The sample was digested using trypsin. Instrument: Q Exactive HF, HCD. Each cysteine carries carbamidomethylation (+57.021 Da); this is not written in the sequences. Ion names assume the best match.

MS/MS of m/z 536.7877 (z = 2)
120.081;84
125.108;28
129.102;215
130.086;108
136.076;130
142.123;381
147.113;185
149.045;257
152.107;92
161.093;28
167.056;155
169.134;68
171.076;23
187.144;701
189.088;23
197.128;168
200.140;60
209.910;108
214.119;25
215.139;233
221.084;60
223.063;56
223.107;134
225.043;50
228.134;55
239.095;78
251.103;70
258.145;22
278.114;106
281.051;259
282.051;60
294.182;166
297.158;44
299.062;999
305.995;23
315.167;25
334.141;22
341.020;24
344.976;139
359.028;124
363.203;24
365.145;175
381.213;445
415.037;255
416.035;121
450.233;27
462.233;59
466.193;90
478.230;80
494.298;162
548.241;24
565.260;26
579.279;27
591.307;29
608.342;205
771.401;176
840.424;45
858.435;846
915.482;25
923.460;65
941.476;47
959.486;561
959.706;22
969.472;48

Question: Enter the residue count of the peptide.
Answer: Residues: 9.

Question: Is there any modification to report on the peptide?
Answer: No.

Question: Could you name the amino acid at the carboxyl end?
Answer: Lysine [K].

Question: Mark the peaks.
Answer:
858.44 → y7
187.14 → a2
959.49 → y8
381.21 → y3
215.14 → b2
129.10 → y1-H2O
608.34 → y5
147.11 → y1
771.40 → y6
365.15 → internal SYN
197.13 → b2-H2O
294.18 → y2
494.30 → y4
223.11 → internal SY-CO
136.08 → Imm-Y
130.09 → y1-NH3
278.11 → internal YN
466.19 → internal TSYN
120.08 → Imm-F
478.23 → internal SYNI
251.10 → internal SY
200.14 → internal NI-CO
462.23 → internal NISF
228.13 → internal NI
941.48 → y8-H2O
840.42 → y7-H2O
297.16 → internal NIS-H2O
161.09 → internal TS-CO
579.28 → b5
315.17 → internal NIS
363.20 → y3-H2O
171.08 → internal TS-H2O
189.09 → internal TS

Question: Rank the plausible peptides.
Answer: ITSYNISFK, probability 99%

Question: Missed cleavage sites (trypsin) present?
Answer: None.

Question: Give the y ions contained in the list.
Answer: y1, y2, y3, y4, y5, y6, y7 and y8.

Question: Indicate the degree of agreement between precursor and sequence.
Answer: The calculated m/z equals 536.7873; accordingly, the error equals +0.7 ppm.

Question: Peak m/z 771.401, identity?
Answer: The signal at m/z 771.401 corresponds to y6, namely the last 6 residues (YNISFK), charge 1+.